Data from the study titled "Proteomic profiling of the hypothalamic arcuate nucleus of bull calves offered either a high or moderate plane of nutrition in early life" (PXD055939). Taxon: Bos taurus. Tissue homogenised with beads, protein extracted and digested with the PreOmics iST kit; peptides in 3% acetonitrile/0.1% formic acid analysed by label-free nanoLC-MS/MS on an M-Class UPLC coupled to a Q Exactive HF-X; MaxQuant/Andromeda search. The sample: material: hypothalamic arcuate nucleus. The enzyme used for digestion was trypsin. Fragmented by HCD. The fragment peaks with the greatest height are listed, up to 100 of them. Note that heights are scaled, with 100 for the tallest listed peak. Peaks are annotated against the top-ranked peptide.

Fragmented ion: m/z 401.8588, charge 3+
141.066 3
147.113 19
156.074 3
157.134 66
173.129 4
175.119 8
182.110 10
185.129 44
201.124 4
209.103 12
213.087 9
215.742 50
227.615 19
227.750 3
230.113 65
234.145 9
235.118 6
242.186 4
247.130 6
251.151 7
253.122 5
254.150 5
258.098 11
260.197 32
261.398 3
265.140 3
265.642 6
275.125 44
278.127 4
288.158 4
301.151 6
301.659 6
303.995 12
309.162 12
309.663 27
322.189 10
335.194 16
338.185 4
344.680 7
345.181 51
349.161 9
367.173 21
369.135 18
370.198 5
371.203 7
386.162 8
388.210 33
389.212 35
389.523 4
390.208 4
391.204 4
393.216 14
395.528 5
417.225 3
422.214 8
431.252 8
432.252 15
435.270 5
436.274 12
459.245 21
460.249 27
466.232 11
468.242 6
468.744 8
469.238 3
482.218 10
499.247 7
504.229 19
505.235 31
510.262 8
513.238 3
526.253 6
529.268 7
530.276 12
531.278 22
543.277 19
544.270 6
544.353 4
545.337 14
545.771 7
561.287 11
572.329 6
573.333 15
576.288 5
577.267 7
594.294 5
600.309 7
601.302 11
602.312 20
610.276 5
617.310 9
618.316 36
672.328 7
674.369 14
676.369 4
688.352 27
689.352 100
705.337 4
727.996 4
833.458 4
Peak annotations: 147.11 is y1 +K; 234.15 is y2 +S; 335.19 is y3 +T; 466.23 is y4 +M; 594.29 is y5 +Q; 209.10 is b2 +AH; 369.14 is b3 +C[Carbamidomethyl]; 482.22 is b4 +I; 610.28 is b5 +Q; 577.27 is y5-NH3
Likeliest peptide: AHC[Carbamidomethyl]IQQMTSK (prob. 90%)
Modifications: carbamidomethylation on C3; Molecular formula: C48H82N16O16S2; Monoisotopic mass: 1202.5536 Da; Share of listed intensity explained: 8%; Source protein: Septin-5 (SEPTIN5, Q0VC68); Species: Bos taurus